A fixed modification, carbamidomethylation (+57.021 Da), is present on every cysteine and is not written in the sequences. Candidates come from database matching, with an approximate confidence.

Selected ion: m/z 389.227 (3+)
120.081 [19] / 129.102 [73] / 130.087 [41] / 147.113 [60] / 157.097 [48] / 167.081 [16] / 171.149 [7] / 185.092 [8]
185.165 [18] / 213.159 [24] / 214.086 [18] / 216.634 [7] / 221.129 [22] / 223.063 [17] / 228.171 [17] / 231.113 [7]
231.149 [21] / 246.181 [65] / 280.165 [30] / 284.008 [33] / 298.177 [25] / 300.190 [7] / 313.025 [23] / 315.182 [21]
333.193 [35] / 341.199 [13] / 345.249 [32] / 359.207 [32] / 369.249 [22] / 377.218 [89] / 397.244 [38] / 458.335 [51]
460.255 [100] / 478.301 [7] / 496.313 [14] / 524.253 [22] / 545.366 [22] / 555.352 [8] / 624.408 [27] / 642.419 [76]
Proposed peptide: KTFM[+15.9949]PSLVVK
Certainty: 0.99
Molecular formula: C54H92N12O14S | Explained intensity: 79% | Bond coverage: 7 of 9 | Source protein: Uncharacterized protein C8orf58 (C8orf58, Q8NAV2) | Position in protein: 346-355 | Species: Homo sapiens | Neutral mass: 1164.659 Da | Residues the ladder does not order: K1-F3
Peak annotations:
460.255  y(8)-NH3^2
377.218  b(3)
642.419  y(6)
129.102  y(1)-H2O
246.181  y(2)
147.113  y(1)
458.335  y(4)
157.097  internal PS-CO
130.087  y(1)-NH3
397.244  internal PSLV
359.207  b(3)-H2O
345.249  y(3)
280.165  internal PSL-H2O
624.408  y(6)-H2O
298.177  internal PSL
213.159  internal LV
524.253  b(4)
545.366  y(5)
120.081  immonium F
185.165  internal LV-CO
228.171  y(2)-H2O
167.081  internal PS-H2O
496.313  internal PSLVV
185.092  internal PS
300.190  internal SLV

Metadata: The sample comes from Homo sapiens. Protease for the digest: trypsin. Fragmentation method: HCD.